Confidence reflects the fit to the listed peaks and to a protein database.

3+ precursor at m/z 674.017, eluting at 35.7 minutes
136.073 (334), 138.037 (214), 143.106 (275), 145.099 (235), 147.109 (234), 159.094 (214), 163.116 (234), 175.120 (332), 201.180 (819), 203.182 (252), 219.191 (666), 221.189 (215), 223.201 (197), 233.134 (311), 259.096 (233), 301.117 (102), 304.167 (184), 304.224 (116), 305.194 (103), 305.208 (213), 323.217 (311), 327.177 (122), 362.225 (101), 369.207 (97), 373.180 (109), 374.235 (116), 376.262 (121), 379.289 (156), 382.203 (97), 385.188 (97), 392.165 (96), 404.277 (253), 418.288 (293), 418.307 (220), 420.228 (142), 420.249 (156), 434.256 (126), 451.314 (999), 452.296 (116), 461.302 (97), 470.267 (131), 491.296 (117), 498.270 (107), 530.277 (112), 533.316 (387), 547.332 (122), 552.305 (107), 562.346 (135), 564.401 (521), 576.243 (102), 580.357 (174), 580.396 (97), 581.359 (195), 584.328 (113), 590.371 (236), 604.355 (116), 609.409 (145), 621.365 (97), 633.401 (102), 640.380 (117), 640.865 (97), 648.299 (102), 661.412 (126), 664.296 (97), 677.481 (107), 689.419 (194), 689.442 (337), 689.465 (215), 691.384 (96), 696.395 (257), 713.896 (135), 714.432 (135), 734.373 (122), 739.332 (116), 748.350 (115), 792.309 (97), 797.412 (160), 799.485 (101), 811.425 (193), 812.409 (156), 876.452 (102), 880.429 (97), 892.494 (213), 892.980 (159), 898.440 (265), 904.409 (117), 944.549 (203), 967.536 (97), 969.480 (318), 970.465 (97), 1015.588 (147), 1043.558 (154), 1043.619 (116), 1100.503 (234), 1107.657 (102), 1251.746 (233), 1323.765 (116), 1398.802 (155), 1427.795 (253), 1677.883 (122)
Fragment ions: y1 +K[+304.2054] at 451.314 | y2 +L at 564.401 | y3 +L at 677.481 | b1 +[+304.2054]-L at 418.288 | b2 +Y at 581.359 | b3 +D at 696.395 | b4 +N[+0.9840] at 811.425 | b5 +S at 898.440 | b6 +A at 969.480 | b7 +M at 1100.503 | b5-18 at 880.429 | imm. Y at 136.073 | intact tag at 305.208
Match: [+304.2054]-LYDN[+0.9840]SAMENLLK[+304.2054]
P(correct): 0.99
Alternative assignments: nothing close
PTMs: an iTRAQ 8-plex tag on the N-terminus, deamidation on N4 and an iTRAQ 8-plex tag on K12; Monoisotopic mass: 2019.0808 Da; Intensity explained: 21%; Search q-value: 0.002; Precursor neutral mass: 2019.029 Da

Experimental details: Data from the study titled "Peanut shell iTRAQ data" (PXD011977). This sample is of Arachis hypogaea origin. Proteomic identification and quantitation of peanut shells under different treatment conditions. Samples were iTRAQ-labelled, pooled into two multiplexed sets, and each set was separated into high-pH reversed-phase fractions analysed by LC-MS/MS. Cleaved with trypsin. The mass spectrometer was TripleTOF 5600.